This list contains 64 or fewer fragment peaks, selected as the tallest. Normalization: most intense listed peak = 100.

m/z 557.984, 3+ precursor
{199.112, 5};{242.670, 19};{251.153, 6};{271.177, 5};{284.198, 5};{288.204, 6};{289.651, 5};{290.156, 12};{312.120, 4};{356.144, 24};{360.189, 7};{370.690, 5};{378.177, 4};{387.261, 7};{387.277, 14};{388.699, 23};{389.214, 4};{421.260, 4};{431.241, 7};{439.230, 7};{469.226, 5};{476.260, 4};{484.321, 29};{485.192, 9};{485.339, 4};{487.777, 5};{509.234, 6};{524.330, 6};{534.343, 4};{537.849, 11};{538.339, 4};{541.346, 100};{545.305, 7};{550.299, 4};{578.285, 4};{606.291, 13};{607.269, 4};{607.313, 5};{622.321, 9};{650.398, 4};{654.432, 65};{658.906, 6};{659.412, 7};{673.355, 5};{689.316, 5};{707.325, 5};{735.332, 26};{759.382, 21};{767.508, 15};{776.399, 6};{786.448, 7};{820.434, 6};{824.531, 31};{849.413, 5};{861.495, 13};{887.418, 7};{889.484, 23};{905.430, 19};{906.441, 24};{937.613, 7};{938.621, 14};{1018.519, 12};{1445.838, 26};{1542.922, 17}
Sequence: [Formyl]-TPEELHLGILGPVIR
P(correct): 0.85
Alternatives: anything else - 0.15
PTMs: formylation on the N-terminus
Formula: C76H126N20O22
Monoisotopic mass: 1670.9356 Da
Explained intensity: 63%
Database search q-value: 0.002
Order not fixed by the main ion series: I14-R15
Peak labels: y5 = 541.346; y6 = 654.432; y8 = 824.531; y4 = 484.321; b6 = 735.332; y13 = 1445.838; b3 = 356.144; y4(2+) = 242.670; b8 = 905.430; y14 = 1542.922; y7 = 767.508; y3 = 387.277; int PEELH = 606.291; b9 = 1018.519; y10(2+) = 537.849; b4 = 485.192; y9 = 937.613; b8-H2O = 887.418; y12(2+) iso1 = 659.412; int EELH = 509.234; y12(2+) = 658.906; y2 = 288.204; a2 = 199.112; int LGI = 284.198; int PEEL = 469.226; y5(2+) = 271.177; y12-NH3(2+) = 650.398

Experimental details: The sample was digested using trypsin. The spectra were recorded on timsTOF Pro.